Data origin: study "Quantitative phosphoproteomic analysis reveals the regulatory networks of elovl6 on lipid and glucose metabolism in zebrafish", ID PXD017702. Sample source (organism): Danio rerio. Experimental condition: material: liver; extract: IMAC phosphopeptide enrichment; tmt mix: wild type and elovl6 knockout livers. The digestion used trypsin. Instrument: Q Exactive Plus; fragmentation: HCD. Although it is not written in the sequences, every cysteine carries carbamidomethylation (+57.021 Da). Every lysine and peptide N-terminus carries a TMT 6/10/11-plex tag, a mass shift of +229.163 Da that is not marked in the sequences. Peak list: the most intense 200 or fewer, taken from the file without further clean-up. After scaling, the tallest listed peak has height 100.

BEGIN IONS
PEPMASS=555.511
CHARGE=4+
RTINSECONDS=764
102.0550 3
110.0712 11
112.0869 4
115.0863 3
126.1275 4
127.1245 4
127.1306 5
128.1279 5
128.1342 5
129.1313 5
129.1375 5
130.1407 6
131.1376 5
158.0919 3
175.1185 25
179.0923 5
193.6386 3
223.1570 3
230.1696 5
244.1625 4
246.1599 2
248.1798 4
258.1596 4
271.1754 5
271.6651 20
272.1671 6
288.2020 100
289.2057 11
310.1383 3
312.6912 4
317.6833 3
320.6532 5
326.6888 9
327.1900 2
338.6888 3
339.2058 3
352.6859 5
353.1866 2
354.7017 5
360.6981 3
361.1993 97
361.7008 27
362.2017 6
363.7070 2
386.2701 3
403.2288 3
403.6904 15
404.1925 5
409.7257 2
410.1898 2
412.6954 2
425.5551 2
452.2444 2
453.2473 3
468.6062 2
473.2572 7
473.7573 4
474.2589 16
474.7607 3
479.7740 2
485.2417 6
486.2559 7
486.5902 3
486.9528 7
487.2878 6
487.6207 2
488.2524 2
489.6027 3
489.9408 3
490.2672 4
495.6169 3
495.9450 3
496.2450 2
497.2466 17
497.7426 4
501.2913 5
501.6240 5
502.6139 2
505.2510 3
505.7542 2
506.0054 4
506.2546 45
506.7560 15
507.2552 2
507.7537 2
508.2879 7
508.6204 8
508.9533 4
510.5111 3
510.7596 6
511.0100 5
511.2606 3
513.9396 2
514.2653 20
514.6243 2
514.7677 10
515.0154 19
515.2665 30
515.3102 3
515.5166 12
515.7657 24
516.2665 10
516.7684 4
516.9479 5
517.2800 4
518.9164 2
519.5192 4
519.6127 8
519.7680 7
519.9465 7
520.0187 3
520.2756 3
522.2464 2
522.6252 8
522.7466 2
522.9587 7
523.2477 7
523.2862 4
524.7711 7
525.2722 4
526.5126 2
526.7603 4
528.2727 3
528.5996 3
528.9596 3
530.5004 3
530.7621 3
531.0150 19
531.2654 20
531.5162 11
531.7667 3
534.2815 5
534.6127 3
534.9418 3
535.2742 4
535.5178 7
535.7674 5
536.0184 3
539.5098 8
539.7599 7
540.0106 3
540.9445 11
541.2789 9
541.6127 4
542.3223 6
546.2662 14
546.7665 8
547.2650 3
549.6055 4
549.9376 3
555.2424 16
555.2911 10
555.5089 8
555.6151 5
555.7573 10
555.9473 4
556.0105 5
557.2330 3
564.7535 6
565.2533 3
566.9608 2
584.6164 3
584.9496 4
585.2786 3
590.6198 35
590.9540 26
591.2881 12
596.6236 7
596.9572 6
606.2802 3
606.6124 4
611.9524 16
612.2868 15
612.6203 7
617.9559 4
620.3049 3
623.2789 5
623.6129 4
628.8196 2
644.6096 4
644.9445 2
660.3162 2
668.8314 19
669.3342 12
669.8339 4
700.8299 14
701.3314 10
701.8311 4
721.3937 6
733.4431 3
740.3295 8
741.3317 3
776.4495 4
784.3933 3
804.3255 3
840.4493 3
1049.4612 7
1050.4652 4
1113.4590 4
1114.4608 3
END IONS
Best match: REHS[Phospho]PPDSRPNM[Oxidation]SDLR [0.99]
Modified residues: phosphorylation on S4 and oxidation on M12 | Molecular formula: C84[13C]4H145N29[15N]O33PS | Monoisotopic mass: 2218.0153 Da | Explained intensity: 42% | Bond coverage: 8 of 15 | Species: Danio rerio
Fragment ions: 102.0550 [immonium E], 110.0712 [immonium H], 112.0869 [immonium R-NH3], 126.1275 [reporter ion], 127.1245 [reporter ion], 127.1306 [reporter ion], 128.1279 [reporter ion], 128.1342 [reporter ion], 129.1313 [reporter ion], 129.1375 [reporter ion], 130.1407 [reporter ion], 131.1376 [reporter ion], 158.0919 [y1-NH3], 175.1185 [y1], 193.6386 [b1 2+], 230.1696 [cleaved tag], 258.1596 [b2 2+], 271.1754 [y2-NH3], 288.2020 [y2], 289.2057 [y2 iso1], 310.1383 [PPD internal], 317.6833 [b3-H2O 2+], 326.6888 [b3 2+], 327.1900 [b3 2+ iso1], 361.1993 [b4-H3PO4 2+], 361.7008 [b4-H3PO4 2+ iso1], 362.2017 [b4-H3PO4 2+ iso2], 386.2701 [b1], 403.2288 [y3], 409.7257 [b5-H3PO4 2+], 410.1898 [b4 2+], 514.2653 [y9-CH4SO 2+], 514.7677 [y9-CH4SO 2+ iso1], 515.3102 [b2], 531.0150 [prec-H3PO4 4+], 531.2654 [prec-H3PO4 4+ iso1], 531.5162 [prec-H3PO4 4+ iso2], 531.7667 [prec-H3PO4 4+ iso3], 539.5098 [prec-CH4SO 4+], 539.7599 [prec-CH4SO 4+ iso1], 540.0106 [prec-CH4SO 4+ iso2], 546.2662 [y9 2+], 546.7665 [y9 2+ iso1], 547.2650 [y9 2+ iso2], 555.5089 [prec 4+], 555.7573 [prec 4+ iso1], 556.0105 [prec 4+ iso2], 564.7535 [b7 2+], 565.2533 [b7 2+ iso1], 644.6096 [b14 3+], 644.9445 [b14 3+ iso1], 668.8314 [y12-CH4SO 2+], 669.3342 [y12-CH4SO 2+ iso1], 669.8339 [y12-CH4SO 2+ iso2], 700.8299 [y12 2+], 701.3314 [y12 2+ iso1], 701.8311 [y12 2+ iso2], 721.3937 [b4-H3PO4], 784.3933 [y7-CH4SO]